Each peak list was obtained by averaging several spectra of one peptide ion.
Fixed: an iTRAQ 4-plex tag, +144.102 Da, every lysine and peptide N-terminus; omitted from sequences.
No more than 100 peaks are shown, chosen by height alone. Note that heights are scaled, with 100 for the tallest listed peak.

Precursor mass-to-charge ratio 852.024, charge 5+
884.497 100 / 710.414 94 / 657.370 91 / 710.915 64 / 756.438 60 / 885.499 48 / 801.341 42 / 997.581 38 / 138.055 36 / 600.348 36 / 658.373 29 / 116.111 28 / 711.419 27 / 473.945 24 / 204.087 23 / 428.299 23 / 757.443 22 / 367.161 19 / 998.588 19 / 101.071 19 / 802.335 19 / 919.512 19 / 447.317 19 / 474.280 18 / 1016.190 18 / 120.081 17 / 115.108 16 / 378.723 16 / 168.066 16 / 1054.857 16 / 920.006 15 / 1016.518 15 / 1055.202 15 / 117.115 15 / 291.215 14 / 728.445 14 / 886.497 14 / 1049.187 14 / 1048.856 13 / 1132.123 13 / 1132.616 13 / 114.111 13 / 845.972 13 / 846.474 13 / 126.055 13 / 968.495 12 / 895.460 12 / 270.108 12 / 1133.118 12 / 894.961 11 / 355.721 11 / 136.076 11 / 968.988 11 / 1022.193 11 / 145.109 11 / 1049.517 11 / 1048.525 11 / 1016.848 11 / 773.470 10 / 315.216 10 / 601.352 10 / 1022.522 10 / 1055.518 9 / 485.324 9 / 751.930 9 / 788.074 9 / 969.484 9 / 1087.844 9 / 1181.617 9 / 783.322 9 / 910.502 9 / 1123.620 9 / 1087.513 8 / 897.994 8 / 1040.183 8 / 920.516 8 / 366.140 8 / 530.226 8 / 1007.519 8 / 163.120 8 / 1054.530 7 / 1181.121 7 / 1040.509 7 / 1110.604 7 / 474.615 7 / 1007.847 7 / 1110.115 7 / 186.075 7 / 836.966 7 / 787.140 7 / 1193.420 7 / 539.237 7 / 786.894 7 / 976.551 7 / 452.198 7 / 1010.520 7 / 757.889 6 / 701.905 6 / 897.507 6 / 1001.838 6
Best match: VALGDGVQLPPGDYSTT[Phospho]PGGTLFSTT[Phospho]PGGTRIIYDRK [0.50] or VALGDGVQLPPGDYS[Phospho]TTPGGTLFSTT[Phospho]PGGTRIIYDRK [0.20] or VALGDGVQLPPGDYST[Phospho]TPGGTLFSTT[Phospho]PGGTRIIYDRK [0.05]
Interpreted peaks (first sequence):
- y1, 291.215
- y2, 447.317
- y11 2+, 710.414
- y11 3+, 473.945
- y14 2+, 894.961
- y15 2+, 968.495
- b2, 315.216
- b3, 428.299
- b4, 485.324
- b5, 600.348
- b6, 657.370
- b7, 756.438
- b8, 884.497
- b9, 997.581
- y11-NH3 2+, 701.905
- y12-H3PO4 2+, 751.930
- y14-H3PO4 2+, 845.972
- y15-H3PO4 2+, 919.512
- y20-H3PO4 2+, 1132.123
- a7, 728.445
- int PGD, 270.108
- int PPGD, 367.161
- int PPGDY, 530.226
- Q immonium, 101.071
- F immonium, 120.081
- Y immonium, 136.076
- whole tag, 145.109
- reporter, 114.111
- reporter, 115.108
- reporter, 116.111
- reporter, 117.115
- y11 3+ isotope, 474.280
- y11 3+ 2nd isotope, 474.615
- b5 isotope, 601.352
- b6 isotope, 658.373
- y11 2+ isotope, 710.915
- y11 2+ 2nd isotope, 711.419
- b7 isotope, 757.443
- y14-H3PO4 2+ isotope, 846.474
- b8 isotope, 885.499
- b8 2nd isotope, 886.497
- y14 2+ isotope, 895.460
- y15-H3PO4 2+ isotope, 920.006
- y15-H3PO4 2+ 2nd isotope, 920.516
- y15 2+ isotope, 968.988
- y15 2+ 2nd isotope, 969.484
- b9 isotope, 998.588
- y20-H3PO4 2+ isotope, 1132.616
- y20-H3PO4 2+ 2nd isotope, 1133.118

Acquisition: Origin (species): Mus musculus. Dissociation method: HCD.